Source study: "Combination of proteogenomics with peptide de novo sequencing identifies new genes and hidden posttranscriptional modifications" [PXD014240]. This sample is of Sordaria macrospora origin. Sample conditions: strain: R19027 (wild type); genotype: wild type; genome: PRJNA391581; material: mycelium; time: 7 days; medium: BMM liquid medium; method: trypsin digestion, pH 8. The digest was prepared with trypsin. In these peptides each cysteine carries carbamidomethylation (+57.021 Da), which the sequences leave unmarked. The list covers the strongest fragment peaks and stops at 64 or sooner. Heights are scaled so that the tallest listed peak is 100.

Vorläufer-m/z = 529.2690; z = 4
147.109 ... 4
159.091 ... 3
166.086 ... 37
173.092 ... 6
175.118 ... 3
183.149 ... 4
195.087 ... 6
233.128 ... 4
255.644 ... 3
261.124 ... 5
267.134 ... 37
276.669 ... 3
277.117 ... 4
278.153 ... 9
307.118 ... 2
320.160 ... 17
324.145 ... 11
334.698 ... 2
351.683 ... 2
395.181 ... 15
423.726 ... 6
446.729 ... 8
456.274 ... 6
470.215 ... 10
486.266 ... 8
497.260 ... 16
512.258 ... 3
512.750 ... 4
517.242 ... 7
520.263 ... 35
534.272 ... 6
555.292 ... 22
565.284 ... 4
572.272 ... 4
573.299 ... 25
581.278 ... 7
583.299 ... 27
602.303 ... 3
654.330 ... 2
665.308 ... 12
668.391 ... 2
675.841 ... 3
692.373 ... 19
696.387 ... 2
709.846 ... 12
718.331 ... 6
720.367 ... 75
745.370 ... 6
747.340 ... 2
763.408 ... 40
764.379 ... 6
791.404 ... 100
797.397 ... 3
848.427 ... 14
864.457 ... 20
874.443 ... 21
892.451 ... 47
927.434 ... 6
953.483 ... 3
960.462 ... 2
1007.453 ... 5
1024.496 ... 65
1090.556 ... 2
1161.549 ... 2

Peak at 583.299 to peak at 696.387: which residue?
The separation is 113.088, consistent with leucine or isoleucine (L/I) at residue mass 113.084.

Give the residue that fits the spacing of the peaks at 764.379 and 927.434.
A gap of 163.055 fits tyrosine (Y), residue mass 163.063.

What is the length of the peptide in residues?
A total of 18 residues.

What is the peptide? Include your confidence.
IGHGFALAWHPYVMQQMK
Estimated probability: 99%

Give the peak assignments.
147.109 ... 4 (?)
159.091 ... 3 (immonium W)
166.086 ... 37 (?)
173.092 ... 6 (?)
175.118 ... 3 (?)
183.149 ... 4 (?)
195.087 ... 6 (?)
233.128 ... 4 (?)
255.644 ... 3 (?)
261.124 ... 5 (y2-NH3)
267.134 ... 37 (?)
276.669 ... 3 (?)
277.117 ... 4 (?)
278.153 ... 9 (y2)
307.118 ... 2 (?)
320.160 ... 17 (?)
324.145 ... 11 (?)
334.698 ... 2 (?)
351.683 ... 2 (?)
395.181 ... 15 (internal-AWH)
423.726 ... 6 (?)
446.729 ... 8 (?)
456.274 ... 6 (?)
470.215 ... 10 (?)
486.266 ... 8 (?)
497.260 ... 16 (?)
512.258 ... 3 (b5)
512.750 ... 4 (y8(2+))
517.242 ... 7 (y4-NH3)
520.263 ... 35 (?)
534.272 ... 6 (y4)
555.292 ... 22 (?)
565.284 ... 4 (b6-H2O)
572.272 ... 4 (?)
573.299 ... 25 (?)
581.278 ... 7 (y9(2+))
583.299 ... 27 (b6)
602.303 ... 3 (?)
654.330 ... 2 (?)
665.308 ... 12 (y5)
668.391 ... 2 (a7)
675.841 ... 3 (b12(2+))
692.373 ... 19 (?)
696.387 ... 2 (b7)
709.846 ... 12 (y11(2+))
718.331 ... 6 (?)
720.367 ... 75 (?)
745.370 ... 6 (?)
747.340 ... 2 (y6-NH3)
763.408 ... 40 (?)
764.379 ... 6 (y6)
791.404 ... 100 (?)
797.397 ... 3 (?)
848.427 ... 14 (?)
864.457 ... 20 (?)
874.443 ... 21 (?)
892.451 ... 47 (?)
927.434 ... 6 (y7)
953.483 ... 3 (b9)
960.462 ... 2 (?)
1007.453 ... 5 (y8-NH3)
1024.496 ... 65 (y8)
1090.556 ... 2 (b10)
1161.549 ... 2 (y9)

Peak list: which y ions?
y2, y4, y5, y6, y7, y8, y9 and y11.

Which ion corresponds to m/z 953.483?
m/z 953.483, ion b9, the first 9 residues (IGHGFALAW), charge 1+.

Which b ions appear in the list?
b5, b6, b7, b9, b10 and b12.